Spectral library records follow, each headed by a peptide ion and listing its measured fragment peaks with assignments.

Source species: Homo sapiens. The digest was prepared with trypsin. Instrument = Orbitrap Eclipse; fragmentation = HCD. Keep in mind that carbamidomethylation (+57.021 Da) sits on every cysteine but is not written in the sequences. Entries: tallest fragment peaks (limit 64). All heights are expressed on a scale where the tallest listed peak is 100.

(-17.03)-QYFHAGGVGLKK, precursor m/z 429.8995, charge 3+
120.080 / 59 = immonium F
129.102 / 100 = y1-H2O
130.086 / 8 = y1-NH3
136.075 / 62 = immonium Y
138.708 / 7
147.113 / 20 = y1
149.045 / 12
157.097 / 13
166.086 / 12
173.129 / 25
175.119 / 15
192.102 / 25
201.124 / 10
216.998 / 7
223.159 / 10 = y4++
229.030 / 29
234.124 / 14
237.123 / 72
247.108 / 22 = a2
249.159 / 10
260.197 / 8
265.117 / 40
267.134 / 38
275.207 / 11 = y2
281.528 / 7
342.019 / 19
359.028 / 19
360.028 / 65
378.456 / 7
389.248 / 9
412.183 / 13
433.763 / 9 = y9++
445.313 / 35 = y4
503.294 / 21
507.295 / 9 = y10++
531.224 / 11
532.237 / 8
559.223 / 16 = b4
580.279 / 10
583.265 / 11
598.298 / 30
616.375 / 10
617.354 / 13
658.429 / 9 = y7
687.289 / 14 = b6
703.411 / 53
729.458 / 9 = y8
744.309 / 36 = b7
Match probability: 0.99

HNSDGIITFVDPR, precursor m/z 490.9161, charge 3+
120.081 / 29 = immonium F
129.102 / 15
130.086 / 7
132.798 / 6
136.075 / 19
142.122 / 8
147.113 / 9
175.119 / 14 = y1
183.149 / 14
197.130 / 8
205.098 / 6
214.850 / 6
225.947 / 6
229.020 / 22
252.109 / 8 = b2
260.196 / 6
268.166 / 11
272.171 / 100 = y2
311.881 / 7
362.204 / 14
374.840 / 7
412.796 / 7
430.815 / 19
433.753 / 12
472.807 / 9
475.289 / 7 = internal IITF
486.269 / 7 = y4
506.246 / 12
509.250 / 8
511.189 / 15 = b5
527.295 / 8
596.272 / 17
605.317 / 11
607.238 / 6
609.876 / 6
624.276 / 40 = b6
720.618 / 7
734.397 / 21
735.374 / 9
737.360 / 7 = b7
754.415 / 10
769.442 / 12
Match probability: 0.99

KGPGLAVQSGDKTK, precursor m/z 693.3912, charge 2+
129.102 / 100 = y1-H2O
131.627 / 14
140.959 / 24
179.821 / 14
190.548 / 16
201.494 / 15
229.013 / 22
229.041 / 26
248.161 / 40 = y2
376.253 / 21 = y3
453.280 / 24 = b5
525.719 / 14
589.323 / 18
589.822 / 19
600.834 / 63 = y12++
620.337 / 52 = b13++
629.340 / 45 = y13++
635.338 / 22 = y6
662.330 / 18
684.383 / 65 = parent-H2O++
684.886 / 85 = parent-NH3++
746.362 / 27 = y7-NH3
751.447 / 22 = b8
763.393 / 28 = y7
862.452 / 45 = y8
933.497 / 56 = y9
934.513 / 34
1010.530 / 46 = b11
1104.624 / 15
1138.625 / 25 = b12
1139.652 / 22
1181.115 / 20
1201.643 / 17
1231.480 / 15
1257.692 / 51 = y13
Match probability: 0.99